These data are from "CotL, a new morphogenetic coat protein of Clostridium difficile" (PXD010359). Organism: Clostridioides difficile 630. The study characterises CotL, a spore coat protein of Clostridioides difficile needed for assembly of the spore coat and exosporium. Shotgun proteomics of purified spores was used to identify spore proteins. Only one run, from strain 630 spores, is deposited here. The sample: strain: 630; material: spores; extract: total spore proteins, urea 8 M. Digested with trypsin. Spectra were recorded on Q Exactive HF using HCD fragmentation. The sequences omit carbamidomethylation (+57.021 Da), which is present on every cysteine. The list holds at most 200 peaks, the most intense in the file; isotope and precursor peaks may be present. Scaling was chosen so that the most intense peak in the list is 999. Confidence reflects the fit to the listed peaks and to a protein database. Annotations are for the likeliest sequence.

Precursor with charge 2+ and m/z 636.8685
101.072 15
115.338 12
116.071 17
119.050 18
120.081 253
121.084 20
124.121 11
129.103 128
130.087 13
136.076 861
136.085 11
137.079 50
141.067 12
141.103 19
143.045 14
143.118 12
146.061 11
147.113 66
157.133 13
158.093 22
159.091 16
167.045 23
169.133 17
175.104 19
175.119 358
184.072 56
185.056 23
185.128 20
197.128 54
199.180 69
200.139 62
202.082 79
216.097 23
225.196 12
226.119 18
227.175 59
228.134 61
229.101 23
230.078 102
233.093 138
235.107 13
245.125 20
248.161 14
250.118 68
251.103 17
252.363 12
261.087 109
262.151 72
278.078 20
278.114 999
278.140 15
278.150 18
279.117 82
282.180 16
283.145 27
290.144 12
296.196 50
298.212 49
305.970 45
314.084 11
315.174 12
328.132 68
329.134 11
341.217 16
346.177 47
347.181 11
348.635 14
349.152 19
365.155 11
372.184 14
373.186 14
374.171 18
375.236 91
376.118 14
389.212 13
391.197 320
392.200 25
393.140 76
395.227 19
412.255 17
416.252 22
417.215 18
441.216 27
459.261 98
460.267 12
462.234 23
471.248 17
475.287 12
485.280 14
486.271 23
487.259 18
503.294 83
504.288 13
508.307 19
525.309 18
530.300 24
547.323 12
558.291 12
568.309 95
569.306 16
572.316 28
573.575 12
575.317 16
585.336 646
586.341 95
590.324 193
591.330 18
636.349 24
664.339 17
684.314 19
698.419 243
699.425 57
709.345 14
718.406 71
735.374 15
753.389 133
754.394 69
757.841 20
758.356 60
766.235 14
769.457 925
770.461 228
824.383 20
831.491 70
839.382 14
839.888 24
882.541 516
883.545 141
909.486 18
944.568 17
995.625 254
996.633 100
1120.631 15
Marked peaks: 175.119 (y(1)) | 290.144 (y(2)) | 389.212 (y(3)) | 585.336 (y(5)) | 698.419 (y(6)) | 769.457 (y(7)) | 882.541 (y(8)) | 995.625 (y(9)) | 278.114 (b(2)) | 391.197 (b(3)) | 575.317 (b(5)) | 158.093 (y(1)-17) | 372.184 (y(3)-17) | 568.309 (y(5)-17) | 261.087 (b(2)-17) | 373.186 (b(3)-18) | 374.171 (b(3)-17) | 486.271 (b(4)-18) | 487.259 (b(4)-17) | 558.291 (b(5)-17) | 250.118 (a(2)) | 547.323 (a(5)) | 157.133 (internal IA-28) | 169.133 (internal PV-28) | 185.128 (internal IA) | 197.128 (internal PV) | 199.180 (internal LI-28) | 200.139 (internal NL-28) | 227.175 (internal LI) | 228.134 (internal NL) | 282.180 (internal AIP) | 296.196 (internal PVV) | 298.212 (internal LIA) | 341.217 (internal NLI) | 412.255 (internal NLIA) | 136.076 (immonium Y) | 137.079 (immonium Y isotope) | 279.117 (b(2) isotope) | 392.200 (b(3) isotope) | 586.341 (y(5) isotope) | 699.425 (y(6) isotope) | 770.461 (y(7) isotope) | 883.545 (y(8) isotope) | 996.633 (y(9) isotope)
Assignment: YNLIAIPVVDR
Certainty: 99%
Chemical formula: C59H97N15O16
Precursor error: -1.0 ppm
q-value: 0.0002
Protein match: Magnesium transporter MgtE (CD630_24360, Q182C2)
Residues: 231-241